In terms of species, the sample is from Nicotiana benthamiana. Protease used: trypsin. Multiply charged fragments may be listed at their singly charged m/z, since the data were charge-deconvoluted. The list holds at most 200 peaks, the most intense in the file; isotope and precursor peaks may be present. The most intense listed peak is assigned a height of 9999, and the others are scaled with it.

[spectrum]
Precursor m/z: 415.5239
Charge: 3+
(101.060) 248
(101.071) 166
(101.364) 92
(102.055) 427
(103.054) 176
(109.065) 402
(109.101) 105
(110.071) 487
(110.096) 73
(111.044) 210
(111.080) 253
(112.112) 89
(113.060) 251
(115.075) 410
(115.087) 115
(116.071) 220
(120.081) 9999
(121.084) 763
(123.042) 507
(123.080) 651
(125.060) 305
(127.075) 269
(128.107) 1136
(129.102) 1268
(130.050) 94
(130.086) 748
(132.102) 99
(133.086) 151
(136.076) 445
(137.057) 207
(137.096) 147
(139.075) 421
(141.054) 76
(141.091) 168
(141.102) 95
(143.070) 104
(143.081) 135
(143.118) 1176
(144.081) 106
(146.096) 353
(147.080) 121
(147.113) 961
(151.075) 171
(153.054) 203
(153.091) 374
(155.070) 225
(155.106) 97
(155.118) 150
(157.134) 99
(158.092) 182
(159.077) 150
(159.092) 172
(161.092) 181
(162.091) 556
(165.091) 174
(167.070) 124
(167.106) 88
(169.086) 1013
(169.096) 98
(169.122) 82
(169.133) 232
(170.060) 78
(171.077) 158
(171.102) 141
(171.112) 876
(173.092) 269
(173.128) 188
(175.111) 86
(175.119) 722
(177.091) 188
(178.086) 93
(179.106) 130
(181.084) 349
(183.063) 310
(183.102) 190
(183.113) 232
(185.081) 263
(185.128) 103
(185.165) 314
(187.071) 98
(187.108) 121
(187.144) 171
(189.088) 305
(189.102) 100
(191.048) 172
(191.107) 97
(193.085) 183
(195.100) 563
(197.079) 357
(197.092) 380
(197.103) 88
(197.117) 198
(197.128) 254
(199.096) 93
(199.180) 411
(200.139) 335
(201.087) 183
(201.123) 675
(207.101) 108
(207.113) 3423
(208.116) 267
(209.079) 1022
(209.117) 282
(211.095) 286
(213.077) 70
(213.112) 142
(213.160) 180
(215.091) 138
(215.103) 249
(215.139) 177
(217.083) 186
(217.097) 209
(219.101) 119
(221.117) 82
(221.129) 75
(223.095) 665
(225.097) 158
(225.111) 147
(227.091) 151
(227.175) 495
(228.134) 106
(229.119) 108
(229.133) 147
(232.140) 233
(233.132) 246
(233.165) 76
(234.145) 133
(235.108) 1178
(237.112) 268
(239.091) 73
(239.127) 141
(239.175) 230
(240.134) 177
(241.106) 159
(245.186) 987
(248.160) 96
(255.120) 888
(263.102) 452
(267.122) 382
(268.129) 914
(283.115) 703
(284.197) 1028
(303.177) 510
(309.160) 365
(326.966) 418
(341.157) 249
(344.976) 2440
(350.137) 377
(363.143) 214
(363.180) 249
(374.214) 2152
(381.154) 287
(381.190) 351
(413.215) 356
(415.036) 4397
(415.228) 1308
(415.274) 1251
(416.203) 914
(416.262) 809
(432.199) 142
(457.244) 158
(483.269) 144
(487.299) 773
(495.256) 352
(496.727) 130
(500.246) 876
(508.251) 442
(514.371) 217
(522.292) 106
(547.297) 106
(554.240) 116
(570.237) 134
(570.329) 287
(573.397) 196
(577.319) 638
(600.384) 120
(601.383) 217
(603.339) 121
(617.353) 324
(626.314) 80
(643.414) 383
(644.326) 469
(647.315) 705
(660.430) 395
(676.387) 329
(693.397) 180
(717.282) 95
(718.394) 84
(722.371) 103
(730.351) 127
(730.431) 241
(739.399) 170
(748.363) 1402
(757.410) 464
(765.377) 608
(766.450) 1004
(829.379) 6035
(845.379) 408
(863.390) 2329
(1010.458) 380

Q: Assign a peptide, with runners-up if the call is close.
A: FSFDTFSHEK, firm, 99%

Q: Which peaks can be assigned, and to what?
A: [(147.113, "y1"), (413.215, "y3"), (207.113, "y3(2+)"), (500.246, "y4"), (647.315, "y5"), (748.363, "y6"), (863.390, "y7"), (432.199, "y7(2+)"), (1010.458, "y8"), (235.108, "b2"), (129.102, "y1-H2O"), (130.086, "y1-NH3"), (730.351, "y6-H2O"), (845.379, "y7-H2O"), (496.727, "y8-H2O(2+)"), (217.097, "b2-H2O"), (350.137, "int SFD"), (102.055, "E immonium"), (110.071, "H immonium"), (120.081, "F immonium"), (121.084, "F immonium+i")]

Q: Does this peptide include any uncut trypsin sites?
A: Zero missed sites.

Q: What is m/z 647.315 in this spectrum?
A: m/z 647.315 is labelled y5, which refers to the last 5 residues (FSHEK), charge 1+.